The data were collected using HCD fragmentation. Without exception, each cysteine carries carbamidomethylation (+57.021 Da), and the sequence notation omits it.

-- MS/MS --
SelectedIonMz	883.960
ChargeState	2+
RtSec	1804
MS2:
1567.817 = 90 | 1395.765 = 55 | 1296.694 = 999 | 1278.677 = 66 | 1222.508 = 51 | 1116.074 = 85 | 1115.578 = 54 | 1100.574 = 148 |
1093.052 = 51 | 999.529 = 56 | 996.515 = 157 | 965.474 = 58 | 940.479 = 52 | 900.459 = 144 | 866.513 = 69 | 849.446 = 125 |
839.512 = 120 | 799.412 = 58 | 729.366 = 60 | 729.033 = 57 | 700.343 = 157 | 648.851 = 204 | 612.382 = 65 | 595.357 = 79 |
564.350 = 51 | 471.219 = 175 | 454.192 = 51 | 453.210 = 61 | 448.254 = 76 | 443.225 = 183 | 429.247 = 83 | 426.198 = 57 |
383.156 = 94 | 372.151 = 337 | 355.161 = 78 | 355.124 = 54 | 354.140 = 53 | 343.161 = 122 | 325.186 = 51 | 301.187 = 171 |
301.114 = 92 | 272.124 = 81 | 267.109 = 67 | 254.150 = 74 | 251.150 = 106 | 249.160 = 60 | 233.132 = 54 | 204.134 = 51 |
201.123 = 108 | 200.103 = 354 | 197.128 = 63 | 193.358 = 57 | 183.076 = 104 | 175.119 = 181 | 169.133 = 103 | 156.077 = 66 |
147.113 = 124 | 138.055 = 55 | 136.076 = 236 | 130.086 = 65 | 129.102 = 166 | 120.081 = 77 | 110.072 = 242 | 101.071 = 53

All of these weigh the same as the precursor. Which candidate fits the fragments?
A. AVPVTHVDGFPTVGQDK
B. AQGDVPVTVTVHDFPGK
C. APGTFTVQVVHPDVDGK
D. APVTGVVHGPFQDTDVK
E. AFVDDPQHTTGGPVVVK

Selected: B, AQGDVPVTVTVHDFPGK.

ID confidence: 0.99
Fragment matches: 147.113 y1 | 204.134 y2 | 301.187 y3 | 448.254 y4 | 700.343 y6 | 799.412 y7 | 900.459 y8 | 999.529 y9 | 1100.574 y10 | 1296.694 y12 | 648.851 y12++ | 1395.765 y13 | 1567.817 y15 | 200.103 b2 | 372.151 b4 | 471.219 b5 | 129.102 y1-H2O | 130.086 y1-NH3 | 1278.677 y12-H2O | 183.076 b2-NH3 | 354.140 b4-H2O | 355.124 b4-NH3 | 453.210 b5-H2O | 454.192 b5-NH3 | 849.446 b9-H2O | 443.225 a5 | 169.133 VP-CO internal | 197.128 VP internal | 201.123 VT internal | 272.124 GDV internal | 301.114 QGD internal | 101.071 immonium Q | 110.072 immonium H | 120.081 immonium F